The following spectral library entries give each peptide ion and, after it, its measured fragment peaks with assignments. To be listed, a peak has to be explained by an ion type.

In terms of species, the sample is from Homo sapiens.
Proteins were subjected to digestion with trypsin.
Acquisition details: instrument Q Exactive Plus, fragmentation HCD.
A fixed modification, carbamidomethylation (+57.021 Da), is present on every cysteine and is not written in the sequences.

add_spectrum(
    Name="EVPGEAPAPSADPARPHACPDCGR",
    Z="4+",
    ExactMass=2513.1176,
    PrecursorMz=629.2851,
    msms=[(110.07, 10, "H immonium"), (127.09, 5, "internal PG-28"), (141.10, 12, "internal AP-28"), (155.08, 22, "internal PG"), (169.10, 17, "internal AP"), (185.09, 7, "internal PS"), (187.07, 5, "internal GE"), (201.09, 6, "internal EA"), (201.12, 54, "a2"), (211.11, 5, "b2-18"), (229.12, 11, "b2"), (256.13, 8, "internal APS"), (258.11, 11, "internal GEA"), (284.12, 39, "internal PGE"), (327.17, 6, "internal APSA"), (355.16, 55, "internal PGEA"), (371.15, 14, "internal PSAD"), (392.17, 15, "y3"), (452.21, 7, "internal PGEAP"), (465.21, 19, "y12^3"), (465.55, 19, "y12^3+i"), (523.25, 33, "internal PGEAPA"), (572.26, 36, "y22^4"), (572.51, 40, "y22^4+i"), (588.59, 75, "y16^3"), (604.25, 15, "y5"), (644.62, 28, "y18^3"), (668.30, 15, "y19^3"), (697.31, 100, "y12^2"), (754.83, 16, "y13^2"), (755.33, 17, "y13^2+i"), (762.68, 15, "y22^3"), (790.35, 19, "y14^2"), (833.86, 30, "y15^2"), (882.39, 67, "y16^2"), (917.91, 7, "y17^2"), (918.41, 13, "y17^2+i"), (966.43, 38, "y18^2"), (1001.95, 5, "y19^2"), (1069.44, 4, "y9")]
)
ID confidence: almost certain, 99%

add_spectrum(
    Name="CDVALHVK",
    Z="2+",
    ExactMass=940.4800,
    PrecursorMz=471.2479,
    msms=[(110.07, 40, "H immonium"), (129.10, 100, "y1-18"), (130.09, 15, "y1-17"), (133.04, 24, "a1"), (147.11, 33, "y1"), (246.18, 9, "y2"), (248.07, 7, "a2"), (276.06, 39, "b2"), (322.19, 11, "internal ALH"), (347.14, 6, "a3"), (375.13, 13, "b3"), (383.24, 13, "y3"), (421.26, 11, "internal VALH"), (462.73, 13, "parent-17^2"), (496.32, 8, "y4"), (567.36, 29, "y5"), (666.43, 29, "y6"), (696.32, 6, "b6"), (781.46, 15, "y7")]
)
ID confidence: almost certain, 99%

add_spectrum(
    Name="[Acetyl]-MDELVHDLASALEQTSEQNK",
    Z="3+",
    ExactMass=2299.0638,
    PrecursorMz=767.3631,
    msms=[(110.07, 19, "H immonium"), (129.10, 39, "y1-18"), (146.06, 16, "a1"), (147.11, 27, "y1"), (201.12, 40, "internal DL-28"), (215.14, 15, "internal EL-28"), (229.12, 17, "internal DL"), (243.13, 26, "internal EL"), (261.16, 34, "y2"), (372.19, 19, "y3-17"), (389.22, 15, "y3"), (418.13, 16, "b3"), (498.23, 17, "b8^2"), (518.26, 25, "y4"), (531.21, 18, "b4"), (533.75, 30, "b9^2"), (568.26, 37, "b10-18^2"), (577.26, 16, "b10^2"), (603.78, 33, "b11-18^2"), (605.29, 78, "y5"), (706.34, 100, "y6"), (816.39, 23, "y7-18"), (817.36, 38, "y7-17"), (834.39, 77, "y7"), (945.43, 22, "y8-18"), (946.42, 25, "y8-17"), (963.44, 85, "y8"), (995.45, 57, "b8"), (1066.49, 67, "b9"), (1076.53, 28, "y9"), (1135.51, 80, "b10-18"), (1153.52, 24, "b10"), (1206.55, 80, "b11-18"), (1224.56, 43, "b11"), (1337.65, 23, "b12"), (1338.65, 31, "b12+i"), (1466.69, 19, "b13")]
)
ID confidence: almost certain, 99%